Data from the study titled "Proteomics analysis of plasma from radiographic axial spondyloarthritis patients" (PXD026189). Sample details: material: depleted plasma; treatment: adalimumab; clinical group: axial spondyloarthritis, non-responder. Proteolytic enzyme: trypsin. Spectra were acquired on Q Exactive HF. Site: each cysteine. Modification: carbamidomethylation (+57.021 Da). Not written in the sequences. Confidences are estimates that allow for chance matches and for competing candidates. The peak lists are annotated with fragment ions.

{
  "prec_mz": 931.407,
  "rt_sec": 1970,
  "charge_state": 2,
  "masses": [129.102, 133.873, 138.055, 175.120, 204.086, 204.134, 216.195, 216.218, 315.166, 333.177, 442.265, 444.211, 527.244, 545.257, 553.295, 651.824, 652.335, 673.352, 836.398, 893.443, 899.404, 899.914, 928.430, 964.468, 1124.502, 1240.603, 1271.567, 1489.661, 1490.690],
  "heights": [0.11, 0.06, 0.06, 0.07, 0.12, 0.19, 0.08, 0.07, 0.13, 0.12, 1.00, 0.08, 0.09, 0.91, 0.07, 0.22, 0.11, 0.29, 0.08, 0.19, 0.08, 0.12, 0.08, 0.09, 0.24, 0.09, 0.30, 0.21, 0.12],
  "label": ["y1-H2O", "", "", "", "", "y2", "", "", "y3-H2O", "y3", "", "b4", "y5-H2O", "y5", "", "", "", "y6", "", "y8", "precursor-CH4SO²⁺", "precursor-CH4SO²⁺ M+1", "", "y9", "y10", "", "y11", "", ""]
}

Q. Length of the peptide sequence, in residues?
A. Residue count: 16.

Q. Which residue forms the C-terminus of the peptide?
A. Lysine, K.

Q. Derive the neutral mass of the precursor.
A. 1860.799 Da. Working: subtract the proton mass 1.00728 from the m/z, then multiply by 2.

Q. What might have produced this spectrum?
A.
1. ITDNM[Oxidation]FCAGYKPDEGK (firm)

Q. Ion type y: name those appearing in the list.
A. y2, y3, y5, y6, y8, y9, y10 and y11.

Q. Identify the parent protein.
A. Prothrombin (F2, P00734), residues 544 to 559.

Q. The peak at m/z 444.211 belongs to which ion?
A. m/z 444.211 is labelled b4, which refers to the first 4 residues (ITDN), charge 1+.

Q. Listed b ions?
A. b4.